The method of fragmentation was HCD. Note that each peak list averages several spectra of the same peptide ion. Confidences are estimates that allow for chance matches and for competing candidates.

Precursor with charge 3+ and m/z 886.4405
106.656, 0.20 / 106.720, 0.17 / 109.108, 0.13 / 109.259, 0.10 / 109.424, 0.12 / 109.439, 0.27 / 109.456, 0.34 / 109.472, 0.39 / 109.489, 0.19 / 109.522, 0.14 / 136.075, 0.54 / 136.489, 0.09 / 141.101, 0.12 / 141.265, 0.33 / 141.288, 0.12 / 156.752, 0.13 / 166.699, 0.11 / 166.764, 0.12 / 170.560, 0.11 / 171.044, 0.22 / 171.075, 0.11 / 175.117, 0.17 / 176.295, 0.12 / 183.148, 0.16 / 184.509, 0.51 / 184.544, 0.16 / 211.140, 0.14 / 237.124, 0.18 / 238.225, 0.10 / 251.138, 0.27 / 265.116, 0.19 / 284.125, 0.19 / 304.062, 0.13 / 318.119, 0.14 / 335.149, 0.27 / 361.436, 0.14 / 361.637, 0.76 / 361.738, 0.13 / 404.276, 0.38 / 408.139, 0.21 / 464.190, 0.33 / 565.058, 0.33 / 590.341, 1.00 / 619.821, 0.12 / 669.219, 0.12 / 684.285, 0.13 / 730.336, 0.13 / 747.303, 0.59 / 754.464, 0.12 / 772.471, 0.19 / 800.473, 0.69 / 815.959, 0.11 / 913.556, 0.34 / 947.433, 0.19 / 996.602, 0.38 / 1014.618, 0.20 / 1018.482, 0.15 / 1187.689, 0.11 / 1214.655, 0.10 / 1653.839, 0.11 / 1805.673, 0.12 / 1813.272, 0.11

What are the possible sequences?
1. [iTRAQ8plex]-VGEPILTYEDFAASLPADEC[Carbamidomethyl]R 99%

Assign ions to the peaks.
m/z 590.341: b(3)
m/z 800.473: b(5)
m/z 747.303: y(6)
m/z 136.075: immonium Y
m/z 404.276: b(1)
m/z 996.602: b(7)-18
m/z 913.556: b(6)
m/z 464.190: y(3)
m/z 335.149: y(2)
m/z 408.139: internal YED
m/z 1014.618: b(7)
m/z 284.125: internal GEP
m/z 947.433: y(8)
m/z 772.471: a(5)
m/z 175.117: y(1)
m/z 1018.482: y(9)
m/z 318.119: y(2)-17

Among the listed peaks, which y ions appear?
y1, y2, y3, y6, y8 and y9.

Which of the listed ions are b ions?
b1, b3, b5, b6 and b7.

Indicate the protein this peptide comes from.
Actin-depolymerizing factor 4 (ADF4, Q9ZSK3), residues 46 to 66.

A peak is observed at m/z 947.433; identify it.
m/z 947.433 is assigned as y(8), that is, the last 8 residues (SLPADECR), charge 1+.